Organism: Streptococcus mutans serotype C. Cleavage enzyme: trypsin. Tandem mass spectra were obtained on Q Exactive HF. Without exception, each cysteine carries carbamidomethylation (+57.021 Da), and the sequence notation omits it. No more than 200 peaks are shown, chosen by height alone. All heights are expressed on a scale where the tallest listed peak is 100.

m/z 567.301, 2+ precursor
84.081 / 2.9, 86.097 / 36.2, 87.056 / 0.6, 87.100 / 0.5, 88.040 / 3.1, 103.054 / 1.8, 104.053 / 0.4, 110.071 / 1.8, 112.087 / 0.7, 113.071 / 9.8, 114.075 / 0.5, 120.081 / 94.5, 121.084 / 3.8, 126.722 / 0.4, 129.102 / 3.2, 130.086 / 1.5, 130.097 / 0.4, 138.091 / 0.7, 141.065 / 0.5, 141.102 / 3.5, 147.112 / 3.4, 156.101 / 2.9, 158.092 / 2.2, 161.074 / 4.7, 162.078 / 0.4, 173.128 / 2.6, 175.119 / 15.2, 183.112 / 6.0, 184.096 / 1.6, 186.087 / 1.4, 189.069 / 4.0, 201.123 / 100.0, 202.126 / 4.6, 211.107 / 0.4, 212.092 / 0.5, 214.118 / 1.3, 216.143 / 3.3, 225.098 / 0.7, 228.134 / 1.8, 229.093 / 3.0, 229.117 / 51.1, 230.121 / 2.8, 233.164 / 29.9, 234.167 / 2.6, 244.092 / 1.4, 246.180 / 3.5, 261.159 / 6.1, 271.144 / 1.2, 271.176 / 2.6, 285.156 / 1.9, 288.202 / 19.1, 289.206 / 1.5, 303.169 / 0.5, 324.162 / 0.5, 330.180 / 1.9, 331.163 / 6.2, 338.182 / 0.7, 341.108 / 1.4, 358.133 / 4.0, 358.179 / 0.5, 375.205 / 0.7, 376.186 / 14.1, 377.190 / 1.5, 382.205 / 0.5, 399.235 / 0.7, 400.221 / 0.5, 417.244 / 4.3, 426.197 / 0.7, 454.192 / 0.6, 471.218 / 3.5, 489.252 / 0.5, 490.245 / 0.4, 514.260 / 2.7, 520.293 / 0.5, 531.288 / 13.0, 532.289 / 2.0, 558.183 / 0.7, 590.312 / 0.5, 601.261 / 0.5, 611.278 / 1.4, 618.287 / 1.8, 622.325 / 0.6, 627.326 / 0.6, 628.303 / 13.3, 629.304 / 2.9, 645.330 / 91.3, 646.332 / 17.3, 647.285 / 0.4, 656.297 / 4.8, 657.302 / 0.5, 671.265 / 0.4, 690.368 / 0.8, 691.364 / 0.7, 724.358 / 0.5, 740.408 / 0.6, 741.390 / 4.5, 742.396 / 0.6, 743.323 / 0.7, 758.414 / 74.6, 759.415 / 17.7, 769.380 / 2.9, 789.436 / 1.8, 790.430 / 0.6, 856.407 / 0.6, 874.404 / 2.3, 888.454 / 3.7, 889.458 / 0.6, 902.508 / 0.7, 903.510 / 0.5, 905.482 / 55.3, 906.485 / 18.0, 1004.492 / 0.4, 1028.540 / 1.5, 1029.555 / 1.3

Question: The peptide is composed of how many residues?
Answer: Residues: 9.

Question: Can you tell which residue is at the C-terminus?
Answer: Arginine, symbol R.

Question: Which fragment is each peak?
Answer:
mz,ion
175.119,y1+ +R
288.202,y2+ +I
417.244,y3+ +E
531.288,y4+ +N
645.330,y5+ +N
758.414,y6+ +I
905.482,y7+ +F
229.117,b2+ +DL
376.186,b3+ +F
158.092,y1-NH3+
271.176,y2-NH3+
399.235,y3-H2O+
400.221,y3-NH3+
514.260,y4-NH3+
628.303,y5-NH3+
740.408,y6-H2O+
741.390,y6-NH3+
888.454,y7-NH3+
211.107,b2-H2O+
358.179,b3-H2O+
88.040,a1+
201.123,a2+
228.134,int. IN
229.093,int. NN
233.164,int. LF-CO
244.092,int. NE
261.159,int. LF
358.133,int. NNE
375.205,int. FIN
471.218,int. INNE
86.097,imm. L/I
87.056,imm. N
112.087,imm. R-NH3
120.081,imm. F
87.100,imm. L/I isotope
121.084,imm. F isotope
202.126,a2+ isotope
230.121,b2+ isotope
234.167,int. LF-CO isotope
289.206,y2+ isotope
377.190,b3+ isotope
532.289,y4+ isotope
629.304,y5-NH3+ isotope
646.332,y5+ isotope
742.396,y6-NH3+ isotope
759.415,y6+ isotope
889.458,y7-NH3+ isotope
906.485,y7+ isotope

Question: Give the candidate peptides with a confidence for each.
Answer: DLFINNEIR
ID confidence: 99%

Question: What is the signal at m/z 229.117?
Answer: You are looking at b2+ at m/z 229.117, which corresponds to the first 2 residues (DL), charge 1+.

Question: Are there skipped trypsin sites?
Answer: No site was missed.

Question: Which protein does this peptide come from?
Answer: Translation initiation factor IF-3 (infC, Q8DV22), residues 8 to 16.